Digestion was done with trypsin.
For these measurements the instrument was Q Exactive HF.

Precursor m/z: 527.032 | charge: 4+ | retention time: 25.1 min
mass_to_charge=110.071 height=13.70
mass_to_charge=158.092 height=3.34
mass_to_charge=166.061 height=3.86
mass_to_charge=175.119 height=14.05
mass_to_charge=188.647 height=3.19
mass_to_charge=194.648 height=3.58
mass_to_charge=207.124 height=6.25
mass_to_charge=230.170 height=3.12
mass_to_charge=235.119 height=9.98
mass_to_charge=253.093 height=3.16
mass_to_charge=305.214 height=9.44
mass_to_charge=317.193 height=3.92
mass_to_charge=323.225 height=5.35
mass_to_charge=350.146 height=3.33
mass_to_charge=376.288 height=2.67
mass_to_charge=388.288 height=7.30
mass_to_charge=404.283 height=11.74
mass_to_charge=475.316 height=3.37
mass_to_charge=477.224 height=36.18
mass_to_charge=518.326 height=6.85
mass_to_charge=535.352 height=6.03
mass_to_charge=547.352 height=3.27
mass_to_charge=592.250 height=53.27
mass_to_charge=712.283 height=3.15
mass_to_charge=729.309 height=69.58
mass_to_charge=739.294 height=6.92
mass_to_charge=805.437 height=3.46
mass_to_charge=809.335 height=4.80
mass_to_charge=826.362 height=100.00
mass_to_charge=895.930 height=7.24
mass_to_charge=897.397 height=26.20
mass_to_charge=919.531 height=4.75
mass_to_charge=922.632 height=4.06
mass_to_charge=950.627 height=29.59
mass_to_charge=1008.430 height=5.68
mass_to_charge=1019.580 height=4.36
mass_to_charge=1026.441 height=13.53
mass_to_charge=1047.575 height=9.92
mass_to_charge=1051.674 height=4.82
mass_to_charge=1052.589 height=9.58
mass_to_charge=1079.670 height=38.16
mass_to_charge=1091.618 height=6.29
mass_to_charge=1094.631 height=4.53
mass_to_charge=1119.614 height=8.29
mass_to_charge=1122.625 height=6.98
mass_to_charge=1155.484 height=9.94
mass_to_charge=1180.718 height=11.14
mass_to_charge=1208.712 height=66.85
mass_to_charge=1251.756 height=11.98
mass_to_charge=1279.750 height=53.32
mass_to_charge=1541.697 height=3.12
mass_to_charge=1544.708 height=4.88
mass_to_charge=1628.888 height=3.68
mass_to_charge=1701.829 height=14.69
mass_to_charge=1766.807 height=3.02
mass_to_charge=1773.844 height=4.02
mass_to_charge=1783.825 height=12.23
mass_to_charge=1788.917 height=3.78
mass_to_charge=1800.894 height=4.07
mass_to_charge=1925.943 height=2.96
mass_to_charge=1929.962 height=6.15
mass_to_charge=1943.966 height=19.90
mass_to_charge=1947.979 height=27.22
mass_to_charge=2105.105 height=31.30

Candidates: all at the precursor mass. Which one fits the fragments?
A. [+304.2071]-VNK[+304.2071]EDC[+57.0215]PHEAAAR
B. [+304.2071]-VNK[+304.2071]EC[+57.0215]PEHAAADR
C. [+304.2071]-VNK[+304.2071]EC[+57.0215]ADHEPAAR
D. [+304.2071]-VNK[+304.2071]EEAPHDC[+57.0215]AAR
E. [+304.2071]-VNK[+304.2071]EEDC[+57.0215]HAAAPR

D.

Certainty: almost certain
Peaks accounted for:
175.119,y1
317.193,y3
477.224,y4
592.250,y5
729.309,y6
826.362,y7
897.397,y8
1026.441,y9
1155.484,y10
1701.829,y12
404.283,b1
518.326,b2
950.627,b3
1079.670,b4
1208.712,b5
1279.750,b6
1628.888,b9
1788.917,b10
158.092,y1-NH3
712.283,y6-NH3
809.335,y7-NH3
1008.430,y9-H2O
376.288,a1
922.632,a3
1051.674,a4
1180.718,a5
1251.756,a6
2105.105,prec
207.124,int. PH-CO
235.119,int. PH
253.093,int. HD
350.146,int. PHD
547.352,int. NK[+304.2071]
805.437,int. NK[+304.2071]EE
110.071,immonium H
305.214,cleaved tag